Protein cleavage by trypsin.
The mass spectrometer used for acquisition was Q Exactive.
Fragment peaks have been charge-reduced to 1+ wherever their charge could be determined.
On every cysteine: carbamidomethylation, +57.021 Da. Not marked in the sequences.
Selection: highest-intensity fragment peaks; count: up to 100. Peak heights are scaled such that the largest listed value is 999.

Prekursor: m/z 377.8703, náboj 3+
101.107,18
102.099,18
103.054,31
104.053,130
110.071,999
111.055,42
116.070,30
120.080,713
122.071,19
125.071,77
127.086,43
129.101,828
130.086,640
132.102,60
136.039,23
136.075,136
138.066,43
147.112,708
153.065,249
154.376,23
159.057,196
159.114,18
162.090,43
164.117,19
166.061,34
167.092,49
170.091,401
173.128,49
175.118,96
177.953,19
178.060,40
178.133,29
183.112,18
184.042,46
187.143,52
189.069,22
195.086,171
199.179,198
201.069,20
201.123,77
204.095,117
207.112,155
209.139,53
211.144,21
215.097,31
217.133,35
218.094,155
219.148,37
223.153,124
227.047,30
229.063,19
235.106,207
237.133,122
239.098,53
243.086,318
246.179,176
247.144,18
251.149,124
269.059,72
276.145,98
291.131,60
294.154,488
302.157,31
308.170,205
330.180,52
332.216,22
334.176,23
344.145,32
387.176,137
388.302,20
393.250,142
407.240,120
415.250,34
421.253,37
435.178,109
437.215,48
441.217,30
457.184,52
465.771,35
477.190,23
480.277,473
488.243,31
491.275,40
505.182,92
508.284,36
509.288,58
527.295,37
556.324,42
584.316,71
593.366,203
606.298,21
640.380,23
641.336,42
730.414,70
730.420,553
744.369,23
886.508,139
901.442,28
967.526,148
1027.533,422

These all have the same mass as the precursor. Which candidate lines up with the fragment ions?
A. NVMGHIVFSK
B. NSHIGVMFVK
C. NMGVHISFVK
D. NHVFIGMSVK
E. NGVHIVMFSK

NMGVHISFVK, candidate C.

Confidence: very high
Peaks accounted for: 101.11 = imm K; 104.05 = imm M; 110.07 = imm H; 120.08 = imm F; 129.10 = y1-H2O+; 130.09 = y1-NH3+; 147.11 = y1+; 173.13 = internal-IS-CO; 183.11 = internal-IS-H2O; 189.07 = internal-MG; 201.12 = internal-IS; 207.11 = internal-SF-CO; 209.14 = internal-VH-CO; 218.09 = a2+; 219.15 = internal-FV-CO; 223.15 = internal-HI-CO; 229.06 = b2-NH3+; 235.11 = internal-SF; 237.13 = internal-VH; 246.18 = y2+; 247.14 = internal-FV; 251.15 = internal-HI; 294.15 = internal-GVH; 334.18 = internal-SFV; 393.25 = y3+; 407.24 = internal-GVHI; 415.25 = y7++; 480.28 = y4+; 509.29 = y9++; 593.37 = y5+; 730.42 = y6+; 886.51 = y8+